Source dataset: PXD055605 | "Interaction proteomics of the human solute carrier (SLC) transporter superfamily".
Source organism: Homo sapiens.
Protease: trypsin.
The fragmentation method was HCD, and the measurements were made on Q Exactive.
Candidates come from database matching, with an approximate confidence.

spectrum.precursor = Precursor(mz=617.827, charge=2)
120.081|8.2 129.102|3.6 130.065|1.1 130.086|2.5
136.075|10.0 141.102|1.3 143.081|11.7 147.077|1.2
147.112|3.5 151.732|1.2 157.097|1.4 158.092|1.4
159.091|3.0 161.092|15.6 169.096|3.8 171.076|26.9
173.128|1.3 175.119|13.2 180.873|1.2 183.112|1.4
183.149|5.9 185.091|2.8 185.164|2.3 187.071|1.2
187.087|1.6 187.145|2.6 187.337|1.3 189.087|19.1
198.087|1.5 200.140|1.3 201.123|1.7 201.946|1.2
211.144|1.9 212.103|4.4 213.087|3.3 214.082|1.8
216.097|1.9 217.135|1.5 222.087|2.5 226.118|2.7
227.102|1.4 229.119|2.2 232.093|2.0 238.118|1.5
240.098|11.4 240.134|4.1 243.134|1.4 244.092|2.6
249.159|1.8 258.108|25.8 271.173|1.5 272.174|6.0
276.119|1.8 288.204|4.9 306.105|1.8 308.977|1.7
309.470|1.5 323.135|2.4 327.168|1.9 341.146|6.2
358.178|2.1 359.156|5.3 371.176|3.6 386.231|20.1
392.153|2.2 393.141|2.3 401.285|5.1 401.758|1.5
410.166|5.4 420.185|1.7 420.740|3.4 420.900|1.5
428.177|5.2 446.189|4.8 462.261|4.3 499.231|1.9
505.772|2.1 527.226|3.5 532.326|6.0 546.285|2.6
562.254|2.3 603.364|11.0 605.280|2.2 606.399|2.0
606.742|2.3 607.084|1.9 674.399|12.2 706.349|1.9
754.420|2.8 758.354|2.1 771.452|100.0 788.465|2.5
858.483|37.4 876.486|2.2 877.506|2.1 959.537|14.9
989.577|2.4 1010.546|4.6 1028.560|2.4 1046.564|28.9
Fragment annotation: y1+ +R = 175.119 | y2+ +L = 288.204 | y3+ +L = 401.285 | y4+ +M = 532.326 | y5+ +A = 603.364 | y6+ +A = 674.399 | y7+ +P = 771.452 | y7++ = 386.231 | y8+ +S = 858.483 | y9+ +T = 959.537 | y10+ +S = 1046.564 | b2+ +ST = 189.087 | b3+ +S = 276.119 | y1-NH3+ = 158.092 | y2-NH3+ = 271.173 | y7-NH3+ = 754.420 | y8-H2O++ = 420.740 | y10-H2O+ = 1028.560 | b2-H2O+ = 171.076 | b3-H2O+ = 258.108 | b4-H2O+ = 359.156 | b5-H2O+ = 446.189 | a2+ = 161.092 | internal PA-CO = 141.102 | internal AA = 143.081 | internal SP-CO = 157.097 | internal PA = 169.096 | internal SP = 185.091 | internal PAA = 240.134 | internal SPAA = 327.168 | internal PAAM = 371.176
Top hit: STSTSPAAMLLR
Assignment confidence: 99%
Mods: none
Monoisotopic mass: 1233.6387 Da
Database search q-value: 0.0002
Taxon: Homo sapiens
Precursor neutral mass: 1233.639 Da
Residues the ladder does not order: S1-T2